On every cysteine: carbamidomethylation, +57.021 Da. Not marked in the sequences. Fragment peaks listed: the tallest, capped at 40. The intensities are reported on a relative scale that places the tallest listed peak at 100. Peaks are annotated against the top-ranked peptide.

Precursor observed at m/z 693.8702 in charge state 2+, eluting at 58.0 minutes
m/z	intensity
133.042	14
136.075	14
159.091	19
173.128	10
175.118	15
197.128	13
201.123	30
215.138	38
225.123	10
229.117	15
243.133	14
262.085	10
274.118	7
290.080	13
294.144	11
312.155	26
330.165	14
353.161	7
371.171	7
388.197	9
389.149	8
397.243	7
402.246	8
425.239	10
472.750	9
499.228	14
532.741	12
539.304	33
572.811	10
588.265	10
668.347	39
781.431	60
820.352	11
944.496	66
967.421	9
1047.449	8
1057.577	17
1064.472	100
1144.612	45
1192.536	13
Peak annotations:
  175.118 y1 +R
  402.246 y3 +QV
  539.304 y4 +H
  668.347 y5 +E
  781.431 y6 +L
  944.496 y7 +Y
  472.750 y7 2+
  1057.577 y8 +L
  1144.612 y9 +S
  572.811 y9 2+
  243.133 b2 +EL
  330.165 b3 +S
  225.123 b2-H2O
  312.155 b3-H2O
  425.239 b4-H2O
  215.138 a2
  173.128 internal LS-CO
  201.123 internal LS
  136.075 immonium Y
Putative peptide: ELSLYLEHQVR (confidence 0.99)
PTMs: none
Formula: C62H99N17O19
Theoretical neutral mass: 1385.7303 Da
Precursor error: -3.2 ppm
Share of listed intensity explained: 59%
Bonds covered: 8 of 10
Organism: Homo sapiens
Order not fixed by the main ion series: E1-L2, Q9-V10

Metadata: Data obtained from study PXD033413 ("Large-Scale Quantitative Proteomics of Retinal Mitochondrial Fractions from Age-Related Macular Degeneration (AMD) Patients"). The biological source of the sample is Homo sapiens. Sample conditions: material: retinal pigment epithelium, organelle-enriched fraction; clinical group: no AMD (Minnesota Grading System stage 1). Cleavage enzyme: trypsin. Mass spectrometer used: Orbitrap Fusion Lumos.